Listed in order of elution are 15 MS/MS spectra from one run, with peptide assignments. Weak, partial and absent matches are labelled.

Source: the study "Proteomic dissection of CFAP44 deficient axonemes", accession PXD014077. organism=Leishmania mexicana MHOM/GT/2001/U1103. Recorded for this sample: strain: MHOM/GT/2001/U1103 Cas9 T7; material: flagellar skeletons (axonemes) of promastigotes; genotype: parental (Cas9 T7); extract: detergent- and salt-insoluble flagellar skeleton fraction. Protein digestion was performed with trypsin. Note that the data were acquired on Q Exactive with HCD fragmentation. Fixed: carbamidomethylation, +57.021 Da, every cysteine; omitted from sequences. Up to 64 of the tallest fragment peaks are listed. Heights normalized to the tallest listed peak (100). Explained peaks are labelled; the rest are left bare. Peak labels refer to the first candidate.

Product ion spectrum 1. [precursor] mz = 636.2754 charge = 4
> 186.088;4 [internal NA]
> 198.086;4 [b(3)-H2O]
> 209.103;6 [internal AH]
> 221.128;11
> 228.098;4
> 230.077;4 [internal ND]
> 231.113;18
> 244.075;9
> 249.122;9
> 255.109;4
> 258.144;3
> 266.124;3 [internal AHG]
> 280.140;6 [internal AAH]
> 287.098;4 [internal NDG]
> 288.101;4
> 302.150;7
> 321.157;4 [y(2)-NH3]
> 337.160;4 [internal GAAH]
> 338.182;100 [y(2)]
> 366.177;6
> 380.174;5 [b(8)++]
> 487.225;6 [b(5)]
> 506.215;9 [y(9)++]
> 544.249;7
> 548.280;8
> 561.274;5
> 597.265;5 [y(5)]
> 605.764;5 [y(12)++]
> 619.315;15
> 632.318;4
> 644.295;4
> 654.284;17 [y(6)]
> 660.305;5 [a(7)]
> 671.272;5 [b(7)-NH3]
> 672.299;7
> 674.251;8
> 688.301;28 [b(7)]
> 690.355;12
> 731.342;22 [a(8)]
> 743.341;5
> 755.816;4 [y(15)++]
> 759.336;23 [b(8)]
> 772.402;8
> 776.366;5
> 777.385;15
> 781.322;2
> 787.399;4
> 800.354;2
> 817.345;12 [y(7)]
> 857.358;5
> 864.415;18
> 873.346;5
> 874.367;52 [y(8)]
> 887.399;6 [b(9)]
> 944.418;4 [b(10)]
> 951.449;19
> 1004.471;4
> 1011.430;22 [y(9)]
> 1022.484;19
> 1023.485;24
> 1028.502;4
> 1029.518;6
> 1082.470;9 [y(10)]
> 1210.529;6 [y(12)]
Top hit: SGADRSNAQGSANDGAAHGYGSGDYR selected as M+1 (0.99)
Elemental formula: C100H149N37O42; Calculated monoisotopic mass: 2540.0661 Da

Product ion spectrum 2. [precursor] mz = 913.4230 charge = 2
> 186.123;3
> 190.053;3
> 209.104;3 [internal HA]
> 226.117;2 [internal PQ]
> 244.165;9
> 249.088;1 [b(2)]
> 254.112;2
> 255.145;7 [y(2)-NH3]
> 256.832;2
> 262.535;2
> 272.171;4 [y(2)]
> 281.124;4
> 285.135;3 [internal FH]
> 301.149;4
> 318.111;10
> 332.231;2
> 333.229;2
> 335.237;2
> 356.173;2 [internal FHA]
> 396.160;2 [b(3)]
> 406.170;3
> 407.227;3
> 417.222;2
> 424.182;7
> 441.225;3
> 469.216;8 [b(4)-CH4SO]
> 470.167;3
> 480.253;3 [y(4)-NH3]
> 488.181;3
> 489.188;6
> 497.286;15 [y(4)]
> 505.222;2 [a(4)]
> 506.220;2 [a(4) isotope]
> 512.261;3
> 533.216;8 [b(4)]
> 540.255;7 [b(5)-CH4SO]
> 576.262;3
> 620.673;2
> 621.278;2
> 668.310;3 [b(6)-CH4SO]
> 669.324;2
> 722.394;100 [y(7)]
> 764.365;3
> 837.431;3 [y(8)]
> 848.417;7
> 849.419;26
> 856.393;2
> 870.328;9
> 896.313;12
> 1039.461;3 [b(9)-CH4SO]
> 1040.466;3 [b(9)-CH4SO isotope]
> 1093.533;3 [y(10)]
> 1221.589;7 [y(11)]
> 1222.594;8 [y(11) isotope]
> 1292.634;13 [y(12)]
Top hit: M(ox)TFHAQQQDPGAPQPR selected as M+1 (0.99)
Elemental formula: C77H117N25O25S; Calculated monoisotopic mass: 1823.8373 Da

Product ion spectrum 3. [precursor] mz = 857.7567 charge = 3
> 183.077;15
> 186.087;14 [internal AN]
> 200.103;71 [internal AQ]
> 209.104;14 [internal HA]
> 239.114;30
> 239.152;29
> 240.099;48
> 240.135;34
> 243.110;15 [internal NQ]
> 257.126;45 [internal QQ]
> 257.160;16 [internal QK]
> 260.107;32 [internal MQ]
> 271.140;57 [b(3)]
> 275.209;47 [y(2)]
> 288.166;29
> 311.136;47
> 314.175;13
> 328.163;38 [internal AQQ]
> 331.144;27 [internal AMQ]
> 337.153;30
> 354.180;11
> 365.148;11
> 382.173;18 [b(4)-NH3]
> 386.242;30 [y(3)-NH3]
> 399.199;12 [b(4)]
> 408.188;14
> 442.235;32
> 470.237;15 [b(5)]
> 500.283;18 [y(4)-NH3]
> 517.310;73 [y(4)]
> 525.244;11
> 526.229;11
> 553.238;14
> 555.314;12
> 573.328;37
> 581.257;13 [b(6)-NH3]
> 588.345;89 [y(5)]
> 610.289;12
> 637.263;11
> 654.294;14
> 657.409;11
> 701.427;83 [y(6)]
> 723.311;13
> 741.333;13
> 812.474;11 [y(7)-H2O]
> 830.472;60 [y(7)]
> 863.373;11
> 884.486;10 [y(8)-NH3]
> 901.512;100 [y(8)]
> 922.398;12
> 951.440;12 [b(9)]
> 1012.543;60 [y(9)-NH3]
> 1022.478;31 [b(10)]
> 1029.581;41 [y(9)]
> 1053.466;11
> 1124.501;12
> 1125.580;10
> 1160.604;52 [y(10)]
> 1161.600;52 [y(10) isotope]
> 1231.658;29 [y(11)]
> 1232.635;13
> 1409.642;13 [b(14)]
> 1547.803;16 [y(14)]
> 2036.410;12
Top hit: AAQQAQTDHATNTAMQAELANQKK selected as M+2 (0.95)
Elemental formula: C104H173N35O39S; Calculated monoisotopic mass: 2568.2351 Da

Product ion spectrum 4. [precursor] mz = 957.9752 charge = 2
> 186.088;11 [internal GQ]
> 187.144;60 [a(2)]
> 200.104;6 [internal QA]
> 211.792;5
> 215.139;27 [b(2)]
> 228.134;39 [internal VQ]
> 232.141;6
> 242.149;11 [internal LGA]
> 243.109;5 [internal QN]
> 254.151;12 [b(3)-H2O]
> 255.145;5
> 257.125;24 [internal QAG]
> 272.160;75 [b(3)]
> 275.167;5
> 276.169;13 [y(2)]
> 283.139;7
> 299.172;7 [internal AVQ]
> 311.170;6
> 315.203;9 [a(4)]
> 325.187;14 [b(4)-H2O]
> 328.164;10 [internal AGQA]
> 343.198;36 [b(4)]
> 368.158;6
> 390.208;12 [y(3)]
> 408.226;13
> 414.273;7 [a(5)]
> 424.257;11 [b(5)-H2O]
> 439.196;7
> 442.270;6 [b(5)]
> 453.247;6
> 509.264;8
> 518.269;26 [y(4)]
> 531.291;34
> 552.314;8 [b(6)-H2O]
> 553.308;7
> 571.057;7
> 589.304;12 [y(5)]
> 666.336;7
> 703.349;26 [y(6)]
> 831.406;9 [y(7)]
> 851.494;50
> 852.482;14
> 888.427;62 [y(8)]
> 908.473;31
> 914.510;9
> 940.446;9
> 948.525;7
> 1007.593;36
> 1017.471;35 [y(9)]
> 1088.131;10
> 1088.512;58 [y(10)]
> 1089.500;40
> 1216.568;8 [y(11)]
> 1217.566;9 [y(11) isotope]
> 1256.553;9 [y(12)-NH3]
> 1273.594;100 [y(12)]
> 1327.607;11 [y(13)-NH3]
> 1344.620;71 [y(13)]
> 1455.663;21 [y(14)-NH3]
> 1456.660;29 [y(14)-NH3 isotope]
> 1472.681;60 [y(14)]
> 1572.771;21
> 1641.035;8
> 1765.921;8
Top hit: TLGAVQAGQAEGQNAQNTR selected as M+1 (0.99)
Elemental formula: C76H128N28O30; Calculated monoisotopic mass: 1912.9351 Da

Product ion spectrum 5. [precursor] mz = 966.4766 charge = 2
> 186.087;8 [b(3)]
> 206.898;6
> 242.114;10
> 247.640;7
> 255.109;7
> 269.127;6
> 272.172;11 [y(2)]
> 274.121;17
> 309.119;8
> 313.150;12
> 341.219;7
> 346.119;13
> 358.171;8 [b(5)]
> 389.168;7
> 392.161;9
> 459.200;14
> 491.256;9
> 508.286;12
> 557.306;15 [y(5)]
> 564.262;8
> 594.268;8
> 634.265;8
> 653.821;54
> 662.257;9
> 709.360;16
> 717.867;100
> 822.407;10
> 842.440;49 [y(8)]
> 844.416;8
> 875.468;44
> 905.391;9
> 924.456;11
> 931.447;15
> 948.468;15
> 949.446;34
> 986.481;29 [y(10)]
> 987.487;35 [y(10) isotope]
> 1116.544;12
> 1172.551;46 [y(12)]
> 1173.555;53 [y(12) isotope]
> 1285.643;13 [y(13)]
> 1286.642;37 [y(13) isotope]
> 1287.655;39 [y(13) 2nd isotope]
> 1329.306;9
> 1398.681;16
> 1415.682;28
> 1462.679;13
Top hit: GGAATSAELGEGSPTSPTSPR selected as M+2 (0.90)
Elemental formula: C78H128N24O33; Calculated monoisotopic mass: 1928.9076 Da

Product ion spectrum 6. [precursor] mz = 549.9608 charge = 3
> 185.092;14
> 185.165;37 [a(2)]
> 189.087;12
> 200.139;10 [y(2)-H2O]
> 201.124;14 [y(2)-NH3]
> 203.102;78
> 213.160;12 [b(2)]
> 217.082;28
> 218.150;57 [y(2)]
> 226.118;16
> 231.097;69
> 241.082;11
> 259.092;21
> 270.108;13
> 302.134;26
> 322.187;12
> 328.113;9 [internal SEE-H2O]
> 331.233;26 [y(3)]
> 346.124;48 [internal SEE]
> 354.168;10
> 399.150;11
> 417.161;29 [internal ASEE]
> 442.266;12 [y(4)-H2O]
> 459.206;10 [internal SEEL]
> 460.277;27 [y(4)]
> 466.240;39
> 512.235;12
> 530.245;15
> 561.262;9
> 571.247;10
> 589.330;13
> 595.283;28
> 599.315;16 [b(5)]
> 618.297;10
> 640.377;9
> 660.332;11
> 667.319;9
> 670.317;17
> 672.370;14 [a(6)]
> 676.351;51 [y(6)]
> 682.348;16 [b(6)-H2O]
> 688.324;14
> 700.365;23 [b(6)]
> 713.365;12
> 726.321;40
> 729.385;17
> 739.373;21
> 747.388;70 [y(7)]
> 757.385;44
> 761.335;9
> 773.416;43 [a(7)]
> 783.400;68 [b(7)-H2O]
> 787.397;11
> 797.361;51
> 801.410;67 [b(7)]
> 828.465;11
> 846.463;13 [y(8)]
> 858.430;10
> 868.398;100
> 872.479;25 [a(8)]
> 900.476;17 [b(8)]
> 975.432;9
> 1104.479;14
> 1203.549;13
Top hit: IVDRDTTVASEELAK selected as M+1 (0.99)
Elemental formula: C69H119N19O27; Calculated monoisotopic mass: 1645.8523 Da

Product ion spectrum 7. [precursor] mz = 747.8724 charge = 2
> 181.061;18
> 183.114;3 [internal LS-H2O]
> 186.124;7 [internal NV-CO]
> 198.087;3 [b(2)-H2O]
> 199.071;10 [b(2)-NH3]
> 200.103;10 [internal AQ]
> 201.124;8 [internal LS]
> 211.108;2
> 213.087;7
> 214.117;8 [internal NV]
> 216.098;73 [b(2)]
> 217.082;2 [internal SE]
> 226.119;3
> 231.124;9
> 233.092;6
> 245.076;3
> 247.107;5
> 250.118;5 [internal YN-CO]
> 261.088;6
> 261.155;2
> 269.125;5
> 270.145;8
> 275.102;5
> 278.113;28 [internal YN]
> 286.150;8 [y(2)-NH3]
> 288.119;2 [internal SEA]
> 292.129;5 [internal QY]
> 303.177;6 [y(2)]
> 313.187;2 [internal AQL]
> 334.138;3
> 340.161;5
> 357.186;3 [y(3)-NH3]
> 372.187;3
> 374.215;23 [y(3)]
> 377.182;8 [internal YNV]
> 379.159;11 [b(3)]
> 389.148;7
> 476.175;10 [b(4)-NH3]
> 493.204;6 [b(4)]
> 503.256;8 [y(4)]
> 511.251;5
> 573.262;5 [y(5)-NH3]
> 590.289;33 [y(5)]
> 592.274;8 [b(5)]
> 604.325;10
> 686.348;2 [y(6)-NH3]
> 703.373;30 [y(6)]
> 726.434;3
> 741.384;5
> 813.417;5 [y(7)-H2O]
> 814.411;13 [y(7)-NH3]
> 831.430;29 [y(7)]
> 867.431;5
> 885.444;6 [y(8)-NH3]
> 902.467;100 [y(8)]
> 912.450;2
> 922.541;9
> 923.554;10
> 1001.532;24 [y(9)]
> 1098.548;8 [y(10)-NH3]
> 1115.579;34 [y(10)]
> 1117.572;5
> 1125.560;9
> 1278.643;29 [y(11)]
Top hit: SQYNVAQLSEAQR selected as M+1 (0.99)
Elemental formula: C62H100N20O23; Calculated monoisotopic mass: 1492.7270 Da

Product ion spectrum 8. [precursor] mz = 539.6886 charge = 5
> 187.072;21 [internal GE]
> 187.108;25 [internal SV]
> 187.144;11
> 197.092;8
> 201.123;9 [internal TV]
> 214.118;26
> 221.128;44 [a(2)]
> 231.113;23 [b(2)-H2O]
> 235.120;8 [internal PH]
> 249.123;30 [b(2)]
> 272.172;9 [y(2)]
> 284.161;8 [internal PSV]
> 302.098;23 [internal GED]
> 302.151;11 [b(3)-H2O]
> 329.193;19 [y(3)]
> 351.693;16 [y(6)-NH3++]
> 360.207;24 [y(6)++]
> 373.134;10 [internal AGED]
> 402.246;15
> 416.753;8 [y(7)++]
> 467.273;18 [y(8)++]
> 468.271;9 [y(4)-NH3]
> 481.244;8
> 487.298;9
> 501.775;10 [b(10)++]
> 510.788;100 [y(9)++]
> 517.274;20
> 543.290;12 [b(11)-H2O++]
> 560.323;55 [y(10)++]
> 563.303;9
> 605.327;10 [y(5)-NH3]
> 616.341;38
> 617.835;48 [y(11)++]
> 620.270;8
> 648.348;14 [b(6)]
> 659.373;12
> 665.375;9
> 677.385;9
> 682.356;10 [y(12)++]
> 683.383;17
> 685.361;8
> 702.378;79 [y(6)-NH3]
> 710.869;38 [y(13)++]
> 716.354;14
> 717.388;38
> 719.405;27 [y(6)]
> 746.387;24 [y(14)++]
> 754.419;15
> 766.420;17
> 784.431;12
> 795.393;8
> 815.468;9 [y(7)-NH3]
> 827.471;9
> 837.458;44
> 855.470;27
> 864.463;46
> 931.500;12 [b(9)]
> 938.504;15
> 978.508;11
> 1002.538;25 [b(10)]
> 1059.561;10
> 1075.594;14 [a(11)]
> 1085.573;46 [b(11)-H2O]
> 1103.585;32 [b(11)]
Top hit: FTATARPSVATVAGEDVSTLPHRGPR selected as M+1 (0.99)
Elemental formula: C116H189N37O37; Calculated monoisotopic mass: 2692.4045 Da

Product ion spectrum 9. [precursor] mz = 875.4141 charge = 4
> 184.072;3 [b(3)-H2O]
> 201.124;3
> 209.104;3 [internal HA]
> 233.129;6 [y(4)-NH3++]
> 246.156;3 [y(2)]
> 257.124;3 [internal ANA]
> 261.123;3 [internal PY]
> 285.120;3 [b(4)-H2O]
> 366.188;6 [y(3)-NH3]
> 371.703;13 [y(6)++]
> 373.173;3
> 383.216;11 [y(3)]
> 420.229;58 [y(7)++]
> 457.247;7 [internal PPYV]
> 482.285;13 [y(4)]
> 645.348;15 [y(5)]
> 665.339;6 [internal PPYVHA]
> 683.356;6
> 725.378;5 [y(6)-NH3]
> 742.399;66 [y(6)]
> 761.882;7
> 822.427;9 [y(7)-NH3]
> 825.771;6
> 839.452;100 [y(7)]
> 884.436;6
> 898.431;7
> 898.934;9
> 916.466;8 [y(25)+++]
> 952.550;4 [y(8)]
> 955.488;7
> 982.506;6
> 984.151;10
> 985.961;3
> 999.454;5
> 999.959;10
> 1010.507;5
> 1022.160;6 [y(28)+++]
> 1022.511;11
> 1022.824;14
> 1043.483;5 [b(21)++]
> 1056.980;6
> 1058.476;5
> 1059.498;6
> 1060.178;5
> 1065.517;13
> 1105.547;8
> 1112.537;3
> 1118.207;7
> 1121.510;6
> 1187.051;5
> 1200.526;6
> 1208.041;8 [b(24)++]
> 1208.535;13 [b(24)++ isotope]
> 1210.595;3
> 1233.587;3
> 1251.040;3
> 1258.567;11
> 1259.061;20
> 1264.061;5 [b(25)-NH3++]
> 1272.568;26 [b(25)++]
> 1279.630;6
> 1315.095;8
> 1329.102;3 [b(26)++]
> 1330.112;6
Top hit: GSGTEDSDSADRSPATPLRANAEEEIPPYVHAR selected as M+3 (0.90)
Elemental formula: C145H227N45O56; Calculated monoisotopic mass: 3494.6298 Da

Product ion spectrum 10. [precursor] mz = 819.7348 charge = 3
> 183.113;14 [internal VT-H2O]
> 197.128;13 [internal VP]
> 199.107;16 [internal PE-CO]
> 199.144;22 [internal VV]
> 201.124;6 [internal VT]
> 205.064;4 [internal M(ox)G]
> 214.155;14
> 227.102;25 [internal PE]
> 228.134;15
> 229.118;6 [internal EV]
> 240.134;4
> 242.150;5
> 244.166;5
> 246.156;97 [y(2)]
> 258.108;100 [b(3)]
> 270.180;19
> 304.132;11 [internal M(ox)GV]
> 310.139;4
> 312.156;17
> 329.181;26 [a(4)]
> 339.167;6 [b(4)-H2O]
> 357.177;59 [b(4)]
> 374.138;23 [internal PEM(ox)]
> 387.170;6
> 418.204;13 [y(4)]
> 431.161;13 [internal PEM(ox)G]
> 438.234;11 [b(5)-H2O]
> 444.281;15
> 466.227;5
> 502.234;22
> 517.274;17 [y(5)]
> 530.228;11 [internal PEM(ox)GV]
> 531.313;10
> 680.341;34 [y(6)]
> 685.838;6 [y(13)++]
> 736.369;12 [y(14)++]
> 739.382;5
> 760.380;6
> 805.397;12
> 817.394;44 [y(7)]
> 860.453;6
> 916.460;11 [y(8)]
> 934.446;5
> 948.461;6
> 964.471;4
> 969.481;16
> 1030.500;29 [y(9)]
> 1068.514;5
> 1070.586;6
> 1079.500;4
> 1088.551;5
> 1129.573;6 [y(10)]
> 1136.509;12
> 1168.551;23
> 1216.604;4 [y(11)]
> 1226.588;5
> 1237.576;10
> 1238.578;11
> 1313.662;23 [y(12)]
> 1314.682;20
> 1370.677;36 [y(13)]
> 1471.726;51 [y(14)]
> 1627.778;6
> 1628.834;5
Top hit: GAEVVPEM(ox)GVTGPSVNVHYVGDAR selected as M+1 (0.99)
Elemental formula: C105H166N30O36S; Calculated monoisotopic mass: 2455.1802 Da

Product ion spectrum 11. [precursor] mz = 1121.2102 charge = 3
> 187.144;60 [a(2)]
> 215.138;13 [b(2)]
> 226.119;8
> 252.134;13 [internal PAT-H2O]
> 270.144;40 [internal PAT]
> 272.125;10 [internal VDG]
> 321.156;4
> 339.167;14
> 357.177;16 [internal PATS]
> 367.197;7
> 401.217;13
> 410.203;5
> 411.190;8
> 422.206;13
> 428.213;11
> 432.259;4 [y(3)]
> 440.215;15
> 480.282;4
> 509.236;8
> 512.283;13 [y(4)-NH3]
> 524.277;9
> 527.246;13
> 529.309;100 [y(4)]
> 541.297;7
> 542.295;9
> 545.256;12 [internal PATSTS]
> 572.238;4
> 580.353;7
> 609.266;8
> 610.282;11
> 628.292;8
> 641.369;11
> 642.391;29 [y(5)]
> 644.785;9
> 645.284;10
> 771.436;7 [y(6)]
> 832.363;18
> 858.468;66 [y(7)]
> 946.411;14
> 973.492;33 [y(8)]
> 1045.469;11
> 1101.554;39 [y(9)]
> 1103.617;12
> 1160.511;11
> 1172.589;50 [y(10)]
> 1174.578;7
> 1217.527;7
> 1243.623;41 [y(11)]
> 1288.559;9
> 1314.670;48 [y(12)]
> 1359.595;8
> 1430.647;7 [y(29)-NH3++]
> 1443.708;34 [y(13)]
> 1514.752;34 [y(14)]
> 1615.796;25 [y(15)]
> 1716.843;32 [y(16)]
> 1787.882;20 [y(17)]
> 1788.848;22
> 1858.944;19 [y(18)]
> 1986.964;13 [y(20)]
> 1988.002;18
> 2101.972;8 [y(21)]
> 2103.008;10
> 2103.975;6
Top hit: TIPATSTSTADNVDGAAATTAEAAAQDSEIPREK selected as M+1 (0.95)
Elemental formula: C137H226N40O58; Calculated monoisotopic mass: 3359.5965 Da

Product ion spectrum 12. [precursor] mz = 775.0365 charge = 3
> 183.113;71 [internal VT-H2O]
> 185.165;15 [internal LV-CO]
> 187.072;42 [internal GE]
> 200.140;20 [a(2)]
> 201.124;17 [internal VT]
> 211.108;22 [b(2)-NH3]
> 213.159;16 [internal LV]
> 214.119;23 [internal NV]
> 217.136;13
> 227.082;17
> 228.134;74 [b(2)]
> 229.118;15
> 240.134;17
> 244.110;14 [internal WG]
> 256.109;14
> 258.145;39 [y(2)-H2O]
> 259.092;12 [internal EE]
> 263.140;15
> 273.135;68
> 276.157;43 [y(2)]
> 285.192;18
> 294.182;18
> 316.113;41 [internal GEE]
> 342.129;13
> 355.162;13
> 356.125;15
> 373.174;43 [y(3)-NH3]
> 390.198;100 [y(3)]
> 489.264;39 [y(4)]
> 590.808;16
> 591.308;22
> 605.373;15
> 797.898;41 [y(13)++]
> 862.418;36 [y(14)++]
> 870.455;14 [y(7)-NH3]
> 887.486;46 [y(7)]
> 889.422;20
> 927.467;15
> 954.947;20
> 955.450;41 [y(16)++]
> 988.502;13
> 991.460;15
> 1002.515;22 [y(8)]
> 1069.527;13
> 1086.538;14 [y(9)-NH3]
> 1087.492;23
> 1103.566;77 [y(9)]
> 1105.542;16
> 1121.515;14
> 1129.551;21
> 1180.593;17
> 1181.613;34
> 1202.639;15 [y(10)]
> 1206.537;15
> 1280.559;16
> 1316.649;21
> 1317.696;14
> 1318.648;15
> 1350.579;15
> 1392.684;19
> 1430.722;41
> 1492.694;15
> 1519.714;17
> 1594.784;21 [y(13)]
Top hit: INWGEEYN(deam)NVTDRELVNEK (0.40); INWGEEYNN(deam)VTDRELVNEK (0.40)

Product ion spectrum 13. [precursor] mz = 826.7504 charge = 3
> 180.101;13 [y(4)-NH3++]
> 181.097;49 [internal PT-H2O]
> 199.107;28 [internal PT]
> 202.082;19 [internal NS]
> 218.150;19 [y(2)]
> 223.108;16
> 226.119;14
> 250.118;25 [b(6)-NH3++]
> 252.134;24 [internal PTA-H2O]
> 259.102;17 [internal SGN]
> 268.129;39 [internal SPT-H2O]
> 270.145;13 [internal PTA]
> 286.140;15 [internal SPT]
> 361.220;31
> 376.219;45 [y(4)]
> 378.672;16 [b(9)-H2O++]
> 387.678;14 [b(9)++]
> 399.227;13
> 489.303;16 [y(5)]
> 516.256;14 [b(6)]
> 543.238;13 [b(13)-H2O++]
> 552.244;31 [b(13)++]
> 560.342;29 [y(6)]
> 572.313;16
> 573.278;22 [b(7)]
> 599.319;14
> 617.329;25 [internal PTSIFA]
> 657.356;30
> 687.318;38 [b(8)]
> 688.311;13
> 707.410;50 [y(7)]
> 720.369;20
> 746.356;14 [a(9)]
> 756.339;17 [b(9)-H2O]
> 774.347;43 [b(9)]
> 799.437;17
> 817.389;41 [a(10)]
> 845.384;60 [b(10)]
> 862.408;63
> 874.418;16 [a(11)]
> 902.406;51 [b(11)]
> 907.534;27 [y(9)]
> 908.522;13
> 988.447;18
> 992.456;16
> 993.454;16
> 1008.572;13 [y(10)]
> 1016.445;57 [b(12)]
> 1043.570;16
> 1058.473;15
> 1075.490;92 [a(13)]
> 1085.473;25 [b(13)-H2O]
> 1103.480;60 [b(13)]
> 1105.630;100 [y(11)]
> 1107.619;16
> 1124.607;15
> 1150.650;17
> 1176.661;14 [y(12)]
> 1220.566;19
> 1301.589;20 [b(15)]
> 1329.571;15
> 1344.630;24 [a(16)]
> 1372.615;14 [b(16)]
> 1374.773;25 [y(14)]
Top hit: RAGSGSGNSAGNSPTAPTSIFAISAAK selected as M+1 (0.99)
Elemental formula: C103H169N33O38; Calculated monoisotopic mass: 2476.2306 Da

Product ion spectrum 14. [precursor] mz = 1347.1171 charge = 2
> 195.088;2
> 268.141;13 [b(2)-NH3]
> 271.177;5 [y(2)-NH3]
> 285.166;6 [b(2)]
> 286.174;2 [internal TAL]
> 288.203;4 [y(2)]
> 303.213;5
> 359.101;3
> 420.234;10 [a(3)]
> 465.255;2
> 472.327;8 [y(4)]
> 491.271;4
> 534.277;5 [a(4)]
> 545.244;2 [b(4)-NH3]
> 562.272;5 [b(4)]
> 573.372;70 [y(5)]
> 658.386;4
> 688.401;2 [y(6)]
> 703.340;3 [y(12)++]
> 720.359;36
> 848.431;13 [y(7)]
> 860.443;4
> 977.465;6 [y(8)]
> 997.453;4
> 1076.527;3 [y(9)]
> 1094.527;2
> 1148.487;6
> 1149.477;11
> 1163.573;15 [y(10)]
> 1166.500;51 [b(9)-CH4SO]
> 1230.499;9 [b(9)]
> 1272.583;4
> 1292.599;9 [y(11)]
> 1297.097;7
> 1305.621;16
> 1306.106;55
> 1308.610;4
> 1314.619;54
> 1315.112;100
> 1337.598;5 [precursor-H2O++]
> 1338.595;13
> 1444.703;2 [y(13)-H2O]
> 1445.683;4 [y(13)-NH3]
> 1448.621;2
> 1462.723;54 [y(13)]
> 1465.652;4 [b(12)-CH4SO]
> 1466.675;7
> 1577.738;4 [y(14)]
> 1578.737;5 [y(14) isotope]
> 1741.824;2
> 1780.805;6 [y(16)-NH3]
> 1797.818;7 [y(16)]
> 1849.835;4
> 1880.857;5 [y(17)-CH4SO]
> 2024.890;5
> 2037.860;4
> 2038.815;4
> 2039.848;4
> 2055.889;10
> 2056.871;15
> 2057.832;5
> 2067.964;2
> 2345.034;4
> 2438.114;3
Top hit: QRYNWM(ox)GYDGIESVECDTALLR selected as M+1 (0.85); QRYNW(ox)MGYDGIESVECDTALLR selected as M+1 (0.10)
Elemental formula: C115H174N32O39S2; Calculated monoisotopic mass: 2691.2057 Da

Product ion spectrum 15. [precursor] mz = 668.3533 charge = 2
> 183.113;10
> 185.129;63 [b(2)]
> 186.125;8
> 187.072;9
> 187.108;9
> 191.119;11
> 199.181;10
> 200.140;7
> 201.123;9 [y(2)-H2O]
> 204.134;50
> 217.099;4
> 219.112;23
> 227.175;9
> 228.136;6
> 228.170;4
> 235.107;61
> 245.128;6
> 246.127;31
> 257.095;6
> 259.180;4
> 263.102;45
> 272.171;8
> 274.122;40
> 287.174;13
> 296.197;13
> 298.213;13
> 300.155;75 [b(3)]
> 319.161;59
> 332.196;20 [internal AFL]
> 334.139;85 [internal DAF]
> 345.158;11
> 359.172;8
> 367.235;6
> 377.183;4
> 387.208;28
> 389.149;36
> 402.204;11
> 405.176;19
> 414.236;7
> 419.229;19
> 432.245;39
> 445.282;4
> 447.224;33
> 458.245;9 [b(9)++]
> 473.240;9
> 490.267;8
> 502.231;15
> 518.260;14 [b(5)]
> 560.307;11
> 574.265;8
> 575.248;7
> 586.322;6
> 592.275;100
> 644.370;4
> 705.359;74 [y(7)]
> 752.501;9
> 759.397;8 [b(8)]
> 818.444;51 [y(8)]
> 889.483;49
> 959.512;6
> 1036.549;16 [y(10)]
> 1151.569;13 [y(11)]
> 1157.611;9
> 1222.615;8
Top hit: ALDAFLGARMASL (0.25); ALDFALGARMASL (0.15)